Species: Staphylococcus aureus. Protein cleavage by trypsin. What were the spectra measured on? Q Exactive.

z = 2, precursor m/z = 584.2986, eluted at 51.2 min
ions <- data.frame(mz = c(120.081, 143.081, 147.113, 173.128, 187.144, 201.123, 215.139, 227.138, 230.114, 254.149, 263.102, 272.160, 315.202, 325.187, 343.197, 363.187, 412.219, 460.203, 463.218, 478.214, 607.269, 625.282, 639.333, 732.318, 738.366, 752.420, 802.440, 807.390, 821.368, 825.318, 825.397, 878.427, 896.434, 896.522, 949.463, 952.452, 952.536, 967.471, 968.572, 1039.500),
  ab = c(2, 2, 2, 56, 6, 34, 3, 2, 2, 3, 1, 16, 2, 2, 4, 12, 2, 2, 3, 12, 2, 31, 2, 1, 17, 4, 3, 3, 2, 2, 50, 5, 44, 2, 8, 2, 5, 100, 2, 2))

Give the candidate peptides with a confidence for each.
SLAASLFDSEK, secure, 99%

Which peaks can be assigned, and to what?
immonium F 120.081, internal-AA 143.081, y1 147.113, a2 173.128, b2 201.123, internal-AAS 230.114, b3-H2O 254.149, internal-FD 263.102, b3 272.160, a4 315.202, b4-H2O 325.187, b4 343.197, y3 363.187, b5-H2O 412.219, y4-H2O 460.203, internal-SLFD 463.218, y4 478.214, y5-H2O 607.269, y5 625.282, y6 738.366, y7-H2O 807.390, y7 825.397, y8-H2O 878.427, y8 896.434, y9-H2O 949.463, y9 967.471

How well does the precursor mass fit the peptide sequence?
m/z calculated: 584.2982. Resulting error: +0.6 ppm.

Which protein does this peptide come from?
Chaperone protein ClpB (clpB, Q99VB5), residues 621 to 631.

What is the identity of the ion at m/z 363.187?
The ion at m/z 363.187 is y3, corresponding to the last 3 residues (SEK), charge 1+.

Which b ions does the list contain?
b2, b3 and b4.